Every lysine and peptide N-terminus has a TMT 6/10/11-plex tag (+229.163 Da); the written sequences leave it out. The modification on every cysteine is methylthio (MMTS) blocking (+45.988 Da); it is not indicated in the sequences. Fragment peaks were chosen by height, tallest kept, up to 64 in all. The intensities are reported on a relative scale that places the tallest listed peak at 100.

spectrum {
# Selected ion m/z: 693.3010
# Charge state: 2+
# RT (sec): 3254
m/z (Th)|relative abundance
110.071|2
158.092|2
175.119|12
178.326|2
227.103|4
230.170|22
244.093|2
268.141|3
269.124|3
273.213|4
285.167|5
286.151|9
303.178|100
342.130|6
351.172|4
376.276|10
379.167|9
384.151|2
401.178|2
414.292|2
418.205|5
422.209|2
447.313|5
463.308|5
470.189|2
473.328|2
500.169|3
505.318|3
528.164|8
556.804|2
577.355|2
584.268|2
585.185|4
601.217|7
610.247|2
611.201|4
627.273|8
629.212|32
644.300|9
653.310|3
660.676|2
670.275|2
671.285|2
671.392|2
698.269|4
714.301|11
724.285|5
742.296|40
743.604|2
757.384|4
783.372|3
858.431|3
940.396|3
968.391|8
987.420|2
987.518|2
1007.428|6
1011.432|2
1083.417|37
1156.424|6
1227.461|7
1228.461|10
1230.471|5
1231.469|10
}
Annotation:
  175.119 y1 +R
  303.178 y2 +Q
  418.205 y3 +D
  644.300 y5 +PE
  757.384 y6 +L
  858.431 y7 +T
  1007.428 y8 +C
  379.167 b1 +C
  528.164 b2 +C
  629.212 b3 +T
  742.296 b4 +L
  968.391 b6 +PE
  1083.417 b7 +D
  158.092 y1-17
  285.167 y2-18
  286.151 y2-17
  401.178 y3-17
  627.273 y5-17
  611.201 b3-18
  724.285 b4-18
  351.172 a1
  500.169 a2
  601.217 a3
  714.301 a4
  940.396 a6
  227.103 int PE
  244.093 int DQ
  342.130 int PED
  470.189 int PEDQ
  230.170 tag ion
Top hit: CCTLPEDQR
Assignment confidence: firm, 99%
Chemical formula: C51[13C]4H93N14[15N]O18S4; Share of listed intensity explained: 76%; Bond coverage: 7 of 8; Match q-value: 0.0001; Protein's organism: Mus musculus; Residues whose order the peaks leave open: P5-E6

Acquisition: Species: Mus musculus. Recorded for this sample: strain: C57BL/6J; material: quadriceps muscle; extract: TiO2 phosphopeptide enrichment (acetyl-lysine flow-through); sex: male; mixed groups: young, aged, aged + Corylin, pooled reference. Digestion enzyme: trypsin. The experiment used Orbitrap Fusion Lumos as its mass spectrometer.